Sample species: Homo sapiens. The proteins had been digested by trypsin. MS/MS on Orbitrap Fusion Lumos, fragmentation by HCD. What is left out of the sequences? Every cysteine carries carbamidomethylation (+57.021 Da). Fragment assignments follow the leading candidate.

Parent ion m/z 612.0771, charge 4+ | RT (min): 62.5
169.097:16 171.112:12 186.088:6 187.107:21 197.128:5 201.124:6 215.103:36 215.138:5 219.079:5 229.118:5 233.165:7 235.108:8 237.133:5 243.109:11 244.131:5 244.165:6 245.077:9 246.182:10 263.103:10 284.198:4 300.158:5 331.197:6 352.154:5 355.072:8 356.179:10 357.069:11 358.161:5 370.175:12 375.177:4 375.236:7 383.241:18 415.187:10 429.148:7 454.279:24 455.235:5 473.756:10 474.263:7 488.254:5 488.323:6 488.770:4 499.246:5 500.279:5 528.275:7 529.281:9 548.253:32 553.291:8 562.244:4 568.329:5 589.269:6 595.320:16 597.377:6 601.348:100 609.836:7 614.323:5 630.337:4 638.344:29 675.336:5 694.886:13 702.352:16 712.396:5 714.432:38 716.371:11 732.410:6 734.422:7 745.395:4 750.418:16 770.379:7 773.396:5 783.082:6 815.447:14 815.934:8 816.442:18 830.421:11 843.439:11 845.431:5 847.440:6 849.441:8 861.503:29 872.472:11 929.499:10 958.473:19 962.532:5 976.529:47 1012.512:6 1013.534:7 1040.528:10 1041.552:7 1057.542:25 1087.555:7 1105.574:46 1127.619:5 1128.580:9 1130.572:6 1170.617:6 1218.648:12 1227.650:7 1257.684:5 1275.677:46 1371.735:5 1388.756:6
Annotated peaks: int LG at 171.112, int GQ at 186.088, a2 at 187.107, y5^3+ at 201.124, b2 at 215.103, int DF-CO at 235.108, int HV at 237.133, int GGQ at 243.109, int DK at 244.131, int ED at 245.077, y2 at 246.182, int DF at 263.103, int LLG at 284.198, int GLE at 300.158, int LED at 358.161, y3 at 383.241, int GLED at 415.187, y4 at 454.279, int MDKL at 488.254, y8^2+ at 488.770, b10^2+ at 529.281, y9^2+ at 553.291, b5 at 589.269, y5 at 601.348, y10^2+ at 609.836, b12^2+ at 614.323, y11^2+ at 638.344, y12^2+ at 694.886, b6 at 702.352, y6 at 714.432, b7 at 815.447, y15^2+ at 815.934, y7 at 861.503, b8 at 872.472, y8 at 976.529, b10-NH3 at 1040.528, b10 at 1057.542, y9-H2O at 1087.555, y9 at 1105.574, b11 at 1170.617, y10 at 1218.648, b12 at 1227.650, y11-H2O at 1257.684, y11 at 1275.677, y12-NH3 at 1371.735, y12 at 1388.756
Rank 1: VDMDKLLGGQIGLEDFIFAHVK (confidence 99%)
Modified residues: none
Formula: C112H177N27O32S
Calculated mass: 2444.2774 Da
Mass error: +0.8 ppm
Bonds covered: 16 of 21
Organism: Homo sapiens
Measured neutral mass: 2444.279 Da
Order not shown by the fragments: V1-D2, M3-K5, G9-Q10, V21-K22